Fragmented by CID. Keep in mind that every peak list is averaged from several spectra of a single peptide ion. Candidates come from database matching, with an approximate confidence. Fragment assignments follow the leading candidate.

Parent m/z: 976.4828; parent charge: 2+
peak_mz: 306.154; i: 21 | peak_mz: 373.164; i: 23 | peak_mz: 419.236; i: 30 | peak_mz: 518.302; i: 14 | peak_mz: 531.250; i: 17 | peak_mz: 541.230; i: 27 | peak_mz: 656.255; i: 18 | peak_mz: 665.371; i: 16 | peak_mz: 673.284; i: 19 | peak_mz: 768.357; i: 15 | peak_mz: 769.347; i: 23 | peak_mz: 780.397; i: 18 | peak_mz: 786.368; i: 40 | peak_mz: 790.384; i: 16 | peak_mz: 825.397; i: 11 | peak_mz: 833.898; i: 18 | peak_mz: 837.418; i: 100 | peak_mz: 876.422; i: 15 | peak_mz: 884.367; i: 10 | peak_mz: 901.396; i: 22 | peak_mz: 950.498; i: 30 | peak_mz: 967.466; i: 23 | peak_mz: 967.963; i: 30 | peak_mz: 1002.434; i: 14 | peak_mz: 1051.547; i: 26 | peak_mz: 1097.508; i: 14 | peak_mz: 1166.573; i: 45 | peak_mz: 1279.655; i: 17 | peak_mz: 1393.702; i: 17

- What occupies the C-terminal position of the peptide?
  Residue: arginine (R).

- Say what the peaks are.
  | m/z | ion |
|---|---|
| 306.154 | y2 |
| 419.236 | y3 |
| 518.302 | y4 |
| 665.371 | y5 |
| 780.397 | y6 |
| 837.418 | y7 |
| 950.498 | y8 |
| 1051.547 | y9 |
| 1166.573 | y10 |
| 1279.655 | y11 |
| 1393.702 | y12 |
| 790.384 | y13++ |
| 833.898 | y14++ |
| 373.164 | b4 |
| 673.284 | b6 |
| 786.368 | b7 |
| 901.396 | b8 |
| 1002.434 | b9 |
| 825.397 | y14-NH3++ |
| 541.230 | b5-H2O |
| 656.255 | b6-NH3 |
| 768.357 | b7-H2O |
| 769.347 | b7-NH3 |
| 884.367 | b8-NH3 |
| 1097.508 | b10-H2O |
| 967.466 | precursor-H2O++ |
| 967.963 | precursor-NH3++ |

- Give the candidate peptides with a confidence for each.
  1. GEVSWNLDTLGDFVIMR, probability 99%

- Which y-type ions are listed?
  y2, y3, y4, y5, y6, y7, y8, y9, y10, y11, y12, y13 and y14.

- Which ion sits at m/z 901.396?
  The peak at m/z 901.396 belongs to b8, i.e. the first 8 residues (GEVSWNLD), charge 1+.

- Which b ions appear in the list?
  b4, b6, b7, b8 and b9.

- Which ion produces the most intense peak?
  m/z 837.418 is assigned as y7, that is, the last 7 residues (GDFVIMR), charge 1+.